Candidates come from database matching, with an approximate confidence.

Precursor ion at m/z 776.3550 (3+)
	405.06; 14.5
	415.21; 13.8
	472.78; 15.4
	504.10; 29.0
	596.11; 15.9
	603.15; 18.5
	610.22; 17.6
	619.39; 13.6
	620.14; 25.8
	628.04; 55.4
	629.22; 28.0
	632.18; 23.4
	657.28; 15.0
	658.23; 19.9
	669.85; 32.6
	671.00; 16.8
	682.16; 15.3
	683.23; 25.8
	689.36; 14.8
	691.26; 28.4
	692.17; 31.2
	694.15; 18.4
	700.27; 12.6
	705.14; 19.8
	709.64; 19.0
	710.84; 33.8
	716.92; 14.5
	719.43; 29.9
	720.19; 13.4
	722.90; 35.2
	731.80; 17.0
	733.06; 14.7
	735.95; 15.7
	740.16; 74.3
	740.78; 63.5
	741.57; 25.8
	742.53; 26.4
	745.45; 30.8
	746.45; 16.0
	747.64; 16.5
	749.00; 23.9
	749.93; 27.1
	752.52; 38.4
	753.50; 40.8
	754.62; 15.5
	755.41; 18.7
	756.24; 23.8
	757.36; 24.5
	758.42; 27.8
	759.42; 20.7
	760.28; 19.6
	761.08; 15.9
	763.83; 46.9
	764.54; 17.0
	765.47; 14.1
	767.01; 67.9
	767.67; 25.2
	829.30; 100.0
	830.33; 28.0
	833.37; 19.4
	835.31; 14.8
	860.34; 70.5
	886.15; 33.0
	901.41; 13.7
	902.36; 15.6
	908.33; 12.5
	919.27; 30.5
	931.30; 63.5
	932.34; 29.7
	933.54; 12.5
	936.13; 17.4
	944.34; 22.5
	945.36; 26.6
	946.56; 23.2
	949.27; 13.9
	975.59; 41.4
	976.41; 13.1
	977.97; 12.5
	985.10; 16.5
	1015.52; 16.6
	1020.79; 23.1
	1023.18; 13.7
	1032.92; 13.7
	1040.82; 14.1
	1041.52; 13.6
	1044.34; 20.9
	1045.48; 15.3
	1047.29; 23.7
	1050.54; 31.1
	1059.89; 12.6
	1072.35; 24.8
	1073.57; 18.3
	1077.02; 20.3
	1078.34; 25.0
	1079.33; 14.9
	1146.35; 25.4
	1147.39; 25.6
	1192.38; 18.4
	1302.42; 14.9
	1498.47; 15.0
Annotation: 829.30: y7; 944.34: y8 +D; 1072.35: y9 +Q; 610.22: y10++ +M(+15.99); 756.24: y12++ +EY; 835.31: y14++ +GT; 886.15: y15++ +T; 1015.52: y17++ +QM; 658.23: b6; 945.36: b9 +GTE; 628.04: b11++ +YM(+15.99); 749.93: b13++ +QD; 985.10: b17++; 1077.02: b19++ +AL; 740.78: b13-H2O++; 692.17: y11++ or b12++; 830.33: y7 iso1
Peptide: ILAQMTGTEYM(+15.99)QDPDEEALR (prob. 90%)
PTMs: oxidation on M11
Cleavages seen: 11 of 19
Observed mass: 2326.043 Da
Stretches of unproven order: I1-A3, Q4-M5, G7-T8, P14-E17, A18-L19

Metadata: Enzyme used for proteolysis: trypsin. Peptide fragmentation: CID. Low-resolution MS/MS; allow 0.5 m/z on fragment masses.